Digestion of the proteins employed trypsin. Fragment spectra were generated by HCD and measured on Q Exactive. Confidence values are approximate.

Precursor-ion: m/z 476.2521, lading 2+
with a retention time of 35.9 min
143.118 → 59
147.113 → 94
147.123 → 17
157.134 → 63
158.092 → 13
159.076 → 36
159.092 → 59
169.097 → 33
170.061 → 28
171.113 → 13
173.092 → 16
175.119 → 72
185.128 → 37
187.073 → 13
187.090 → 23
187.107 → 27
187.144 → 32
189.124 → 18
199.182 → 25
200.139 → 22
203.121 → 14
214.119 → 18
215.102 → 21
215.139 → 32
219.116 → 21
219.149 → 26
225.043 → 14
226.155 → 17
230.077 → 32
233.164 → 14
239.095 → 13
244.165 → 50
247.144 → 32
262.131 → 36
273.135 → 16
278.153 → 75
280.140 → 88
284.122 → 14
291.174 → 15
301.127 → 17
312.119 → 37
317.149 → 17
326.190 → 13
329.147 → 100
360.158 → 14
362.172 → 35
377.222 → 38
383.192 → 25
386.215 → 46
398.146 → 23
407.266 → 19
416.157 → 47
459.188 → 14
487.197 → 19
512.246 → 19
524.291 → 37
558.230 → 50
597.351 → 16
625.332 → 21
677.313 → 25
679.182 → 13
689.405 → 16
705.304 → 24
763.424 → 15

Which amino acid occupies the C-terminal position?
Lysine, symbol K.

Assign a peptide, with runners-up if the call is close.
* VNDVFVMK (99%)

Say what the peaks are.
y1 at 147.11; b2 at 214.12; y2 at 278.15; b3-NH3 at 312.12; b3 at 329.15; internal-DVF at 362.17; y3 at 377.22; y4 at 524.29

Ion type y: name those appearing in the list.
y1, y2, y3 and y4.